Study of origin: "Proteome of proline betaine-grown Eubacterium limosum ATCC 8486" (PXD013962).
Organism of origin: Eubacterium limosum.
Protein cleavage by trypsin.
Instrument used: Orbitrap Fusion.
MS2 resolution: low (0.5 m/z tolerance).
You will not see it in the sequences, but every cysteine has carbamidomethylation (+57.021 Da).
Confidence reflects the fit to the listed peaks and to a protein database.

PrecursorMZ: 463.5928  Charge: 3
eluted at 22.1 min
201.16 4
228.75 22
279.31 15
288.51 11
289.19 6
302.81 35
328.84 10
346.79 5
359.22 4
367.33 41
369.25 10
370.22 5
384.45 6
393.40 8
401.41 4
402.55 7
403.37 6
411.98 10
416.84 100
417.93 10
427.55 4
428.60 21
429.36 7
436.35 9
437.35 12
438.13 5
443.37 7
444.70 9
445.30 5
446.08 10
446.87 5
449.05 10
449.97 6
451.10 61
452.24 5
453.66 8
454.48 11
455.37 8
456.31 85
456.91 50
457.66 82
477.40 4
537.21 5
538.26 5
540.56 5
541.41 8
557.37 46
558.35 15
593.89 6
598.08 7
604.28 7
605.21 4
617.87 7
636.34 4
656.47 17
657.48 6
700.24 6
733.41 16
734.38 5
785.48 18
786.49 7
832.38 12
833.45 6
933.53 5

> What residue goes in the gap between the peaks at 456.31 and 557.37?
Gap 101.06: threonine (T), residue mass 101.05.

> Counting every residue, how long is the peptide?
It has 13 residues.

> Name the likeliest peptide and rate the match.
GHLQPAEVTPALR
Certainty: 0.99

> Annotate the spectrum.
m/z 359.22: y3
m/z 456.31: y4
m/z 228.75: y4^2+
m/z 557.37: y5
m/z 279.31: y5^2+
m/z 656.47: y6
m/z 328.84: y6^2+
m/z 785.48: y7
m/z 393.40: y7^2+
m/z 428.60: y8^2+
m/z 477.40: y9^2+
m/z 541.41: y10^2+
m/z 598.08: y11^2+
m/z 444.70: y12^3+
m/z 436.35: b4
m/z 604.28: b6
m/z 302.81: b6^2+
m/z 733.41: b7
m/z 367.33: b7^2+
m/z 832.38: b8
m/z 416.84: b8^2+
m/z 933.53: b9
m/z 457.66: p-H2O^3+
m/z 558.35: y5 M+1
m/z 657.48: y6 M+1
m/z 734.38: b7 M+1
m/z 786.49: y7 M+1
m/z 833.45: b8 M+1

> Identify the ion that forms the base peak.
mz=416.84; ion=b8^2+; description=the first 8 residues (GHLQPAEV), charge 2+

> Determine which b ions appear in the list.
b4, b6, b7, b8 and b9.